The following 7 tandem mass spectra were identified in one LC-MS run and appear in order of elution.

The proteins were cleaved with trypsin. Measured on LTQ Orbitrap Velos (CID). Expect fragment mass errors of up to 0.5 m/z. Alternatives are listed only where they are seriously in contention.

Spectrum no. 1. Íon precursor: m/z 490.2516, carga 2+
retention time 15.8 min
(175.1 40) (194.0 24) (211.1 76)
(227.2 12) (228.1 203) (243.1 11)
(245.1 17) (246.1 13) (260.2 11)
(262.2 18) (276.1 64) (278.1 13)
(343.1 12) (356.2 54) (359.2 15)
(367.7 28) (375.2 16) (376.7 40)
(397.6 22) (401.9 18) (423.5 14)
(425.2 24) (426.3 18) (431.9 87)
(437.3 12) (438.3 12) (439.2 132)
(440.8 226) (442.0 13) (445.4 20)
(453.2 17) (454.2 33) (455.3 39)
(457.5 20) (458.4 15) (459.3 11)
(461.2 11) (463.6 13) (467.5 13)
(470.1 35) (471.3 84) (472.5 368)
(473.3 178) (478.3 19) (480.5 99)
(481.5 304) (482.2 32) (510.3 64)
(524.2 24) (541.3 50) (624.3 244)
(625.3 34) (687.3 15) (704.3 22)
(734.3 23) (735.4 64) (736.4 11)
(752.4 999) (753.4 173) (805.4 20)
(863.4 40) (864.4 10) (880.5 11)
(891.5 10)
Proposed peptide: VQQNAYTR
Reliability: 99%
Explained intensity: 70%; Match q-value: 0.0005
Explained peaks:
752.4	y6
481.5	p-H2O^2
624.3	y5
440.8	y7^2
228.1	b2
753.4	y6+i
439.2	y3
431.9	y7-H2O^2
211.1	b2-NH3
276.1	y2
510.3	y4
735.4	y6-NH3
356.2	b3
541.3	b5
376.7	y6^2
175.1	y1
863.4	y7-NH3
470.1	b4
625.3	y5+i
367.7	y6-H2O^2
524.2	b5-NH3
734.3	y6-H2O
704.3	b6
736.4	y6-NH3+i
864.4	y7-NH3+i

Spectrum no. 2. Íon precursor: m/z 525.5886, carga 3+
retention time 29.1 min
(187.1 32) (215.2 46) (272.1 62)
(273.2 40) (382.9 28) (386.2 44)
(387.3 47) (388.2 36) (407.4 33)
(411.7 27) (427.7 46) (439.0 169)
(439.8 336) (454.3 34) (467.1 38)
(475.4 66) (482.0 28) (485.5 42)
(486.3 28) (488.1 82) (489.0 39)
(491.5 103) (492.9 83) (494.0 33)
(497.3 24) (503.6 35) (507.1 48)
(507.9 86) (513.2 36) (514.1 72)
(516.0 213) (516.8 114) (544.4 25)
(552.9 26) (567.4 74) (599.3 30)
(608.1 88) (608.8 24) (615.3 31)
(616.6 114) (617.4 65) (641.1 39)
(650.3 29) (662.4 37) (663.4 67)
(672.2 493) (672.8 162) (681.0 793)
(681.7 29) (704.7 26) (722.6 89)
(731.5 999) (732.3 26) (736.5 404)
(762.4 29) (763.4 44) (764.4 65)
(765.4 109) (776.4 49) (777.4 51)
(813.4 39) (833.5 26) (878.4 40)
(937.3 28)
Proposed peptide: ITQQQYYDEMKK
Reliability: 99%
Explained intensity: 39%; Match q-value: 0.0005
Explained peaks:
731.5	y11^2
681.0	y10^2
616.6	y9^2
722.6	y11-H2O^2
608.1	y9-H2O^2
488.1	y11^3
215.2	b2
813.4	y6
407.4	y6^2
187.1	a2
599.3	b5
762.4	b6
650.3	y5
552.9	y8^2

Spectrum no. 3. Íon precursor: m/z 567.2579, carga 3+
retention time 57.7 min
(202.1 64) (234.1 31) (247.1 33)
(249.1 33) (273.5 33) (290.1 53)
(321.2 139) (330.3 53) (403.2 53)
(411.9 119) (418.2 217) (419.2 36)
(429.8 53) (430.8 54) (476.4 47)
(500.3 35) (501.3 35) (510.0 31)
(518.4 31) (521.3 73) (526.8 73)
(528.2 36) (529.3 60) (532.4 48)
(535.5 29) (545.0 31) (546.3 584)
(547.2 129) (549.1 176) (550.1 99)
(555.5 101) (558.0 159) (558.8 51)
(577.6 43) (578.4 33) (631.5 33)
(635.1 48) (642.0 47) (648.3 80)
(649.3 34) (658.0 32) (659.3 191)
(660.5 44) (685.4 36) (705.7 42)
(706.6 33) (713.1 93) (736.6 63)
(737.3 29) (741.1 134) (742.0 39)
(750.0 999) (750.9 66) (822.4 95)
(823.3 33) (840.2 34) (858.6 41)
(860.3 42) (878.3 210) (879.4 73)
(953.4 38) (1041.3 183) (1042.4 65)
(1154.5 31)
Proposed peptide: SNPSDFTEYIQQDR
Reliability: 99%
Explained intensity: 64%; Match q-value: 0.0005
Explained peaks:
750.0	y12^2
546.3	y4
418.2	y3
878.3	b8
659.3	y5
1041.3	b9
741.1	y12-H2O^2 or y12-NH3^2
547.2	y4+i
411.9	y6^2
822.4	y6
648.3	b6
879.4	b8+i
521.3	b9^2
526.8	y8^2
1042.4	b9+i
202.1	b2
529.3	y4-NH3
290.1	y2
476.4	y7^2
660.5	y5+i
860.3	b8-H2O
419.2	y3+i
649.3	b6+i
823.3	y6+i
658.0	y10^2
1154.5	b10

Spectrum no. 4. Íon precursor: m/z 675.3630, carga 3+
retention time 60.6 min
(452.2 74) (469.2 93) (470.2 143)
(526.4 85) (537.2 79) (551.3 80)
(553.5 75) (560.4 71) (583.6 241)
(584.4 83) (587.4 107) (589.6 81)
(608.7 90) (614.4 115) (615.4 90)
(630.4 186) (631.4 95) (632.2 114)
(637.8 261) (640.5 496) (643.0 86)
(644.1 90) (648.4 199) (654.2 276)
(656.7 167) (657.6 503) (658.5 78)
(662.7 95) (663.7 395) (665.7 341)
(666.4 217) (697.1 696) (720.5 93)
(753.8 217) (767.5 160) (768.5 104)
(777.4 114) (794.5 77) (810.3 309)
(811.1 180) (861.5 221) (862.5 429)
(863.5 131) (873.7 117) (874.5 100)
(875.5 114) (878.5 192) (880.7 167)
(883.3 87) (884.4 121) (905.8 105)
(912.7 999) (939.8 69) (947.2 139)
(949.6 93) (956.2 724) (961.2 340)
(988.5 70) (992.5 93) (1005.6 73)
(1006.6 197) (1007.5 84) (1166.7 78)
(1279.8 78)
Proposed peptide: LSGM[+15.9949]NLIIDDTDHPLIIK
Reliability: 99%
Explained intensity: 37%; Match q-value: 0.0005
Explained peaks:
912.7	y16^2
956.2	y17^2
697.1	y12^2
640.5	y11^2
810.3	y14^2
637.8	y17^3
753.8	y13^2
884.4	y15^2
632.2	b6
720.5	y6
526.4	y9^2
1279.8	y11
1166.7	y10
939.8	b17^2

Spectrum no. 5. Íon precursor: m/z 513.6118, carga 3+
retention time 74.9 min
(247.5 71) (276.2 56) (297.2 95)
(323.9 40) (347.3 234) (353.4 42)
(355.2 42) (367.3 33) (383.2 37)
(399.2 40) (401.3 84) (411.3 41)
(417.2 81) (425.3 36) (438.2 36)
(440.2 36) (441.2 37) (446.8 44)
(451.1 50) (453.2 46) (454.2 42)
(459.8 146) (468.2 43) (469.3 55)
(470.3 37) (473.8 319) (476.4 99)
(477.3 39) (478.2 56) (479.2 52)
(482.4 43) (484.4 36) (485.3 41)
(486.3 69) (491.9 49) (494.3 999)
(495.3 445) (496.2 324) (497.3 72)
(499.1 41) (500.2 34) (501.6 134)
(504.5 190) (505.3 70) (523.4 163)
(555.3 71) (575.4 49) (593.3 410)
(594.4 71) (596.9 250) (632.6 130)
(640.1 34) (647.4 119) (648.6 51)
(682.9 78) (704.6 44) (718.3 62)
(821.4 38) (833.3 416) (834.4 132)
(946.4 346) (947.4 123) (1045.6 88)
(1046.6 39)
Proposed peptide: IEQYIADIVFATR
Reliability: 99%
Explained intensity: 66%; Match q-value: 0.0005
Explained peaks:
494.3	y4
495.3	y4+i
833.3	b7
593.3	y5
946.4	b8
473.8	b8^2
596.9	b10^2
347.3	y3
523.4	b9^2
834.4	b7+i
632.6	b11^2
947.4	b8+i
647.4	b5
297.2	y5^2
1045.6	b9
417.2	b7^2
682.9	b12^2
594.4	y5+i
718.3	b6
276.2	y2
575.4	y5-H2O
446.8	y8^2
411.3	y7^2
1046.6	b9+i
821.4	y7

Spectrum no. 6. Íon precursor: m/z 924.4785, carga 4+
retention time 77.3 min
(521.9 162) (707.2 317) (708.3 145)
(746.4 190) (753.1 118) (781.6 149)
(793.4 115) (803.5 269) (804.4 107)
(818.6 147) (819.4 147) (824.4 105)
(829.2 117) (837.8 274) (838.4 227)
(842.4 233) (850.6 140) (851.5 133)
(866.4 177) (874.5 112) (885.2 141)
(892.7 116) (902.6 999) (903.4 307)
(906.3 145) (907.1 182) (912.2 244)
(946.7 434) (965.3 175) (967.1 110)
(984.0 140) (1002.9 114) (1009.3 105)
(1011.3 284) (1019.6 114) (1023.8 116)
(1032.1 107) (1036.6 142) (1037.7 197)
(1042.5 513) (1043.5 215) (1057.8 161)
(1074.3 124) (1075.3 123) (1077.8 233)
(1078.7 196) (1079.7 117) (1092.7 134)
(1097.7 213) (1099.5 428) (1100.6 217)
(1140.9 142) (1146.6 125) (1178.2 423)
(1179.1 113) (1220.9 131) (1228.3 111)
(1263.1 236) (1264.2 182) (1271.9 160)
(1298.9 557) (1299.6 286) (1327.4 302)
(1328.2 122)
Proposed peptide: EVNELATVLKDEYGIEPAAAAVAVAAGPAAGGAAAAEEK
Reliability: 90%
Explained intensity: 46%; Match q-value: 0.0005
Explained peaks:
902.6	b16^2
1298.9	b26^2
1042.5	y12
946.7	y23^2
1099.5	y13
1327.4	b27^2
1299.6	y29^2
1011.3	y24^2
803.5	y9
1263.1	b25^2
838.4	b8-H2O or b15^2
1100.6	y13+i
1043.5	y12+i
1097.7	b10
746.4	y8
1057.8	b20^2
781.6	b14^2
753.1	b13^2
874.5	y10
804.4	y9+i

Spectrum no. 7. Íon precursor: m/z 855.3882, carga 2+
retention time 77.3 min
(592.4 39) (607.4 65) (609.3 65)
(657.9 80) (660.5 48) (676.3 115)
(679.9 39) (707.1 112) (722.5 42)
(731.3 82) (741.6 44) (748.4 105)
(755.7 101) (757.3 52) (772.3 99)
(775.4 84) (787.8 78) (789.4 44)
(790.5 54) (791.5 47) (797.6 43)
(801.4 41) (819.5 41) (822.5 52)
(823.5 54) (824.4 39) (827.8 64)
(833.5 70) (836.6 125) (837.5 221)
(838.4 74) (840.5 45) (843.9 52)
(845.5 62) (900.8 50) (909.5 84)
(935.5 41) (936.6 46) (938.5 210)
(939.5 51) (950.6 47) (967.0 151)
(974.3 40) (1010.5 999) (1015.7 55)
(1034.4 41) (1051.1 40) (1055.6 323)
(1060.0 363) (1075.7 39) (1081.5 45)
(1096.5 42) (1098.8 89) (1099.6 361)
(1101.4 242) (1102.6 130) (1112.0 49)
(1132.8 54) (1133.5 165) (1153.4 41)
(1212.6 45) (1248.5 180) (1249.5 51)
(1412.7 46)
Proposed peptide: DFAQFYYVDELDGK
Reliability: 90%
Explained intensity: 22%; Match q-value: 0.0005; Taxon: Sus scrofa
Explained peaks:
1101.4	y9
938.5	y8
1248.5	y10
1102.6	y9+i
676.3	y6
772.3	b6
775.4	y7
609.3	b5
757.3	y7-H2O
1249.5	y10+i
939.5	y8+i
1034.4	b8
935.5	b7
592.4	b5-NH3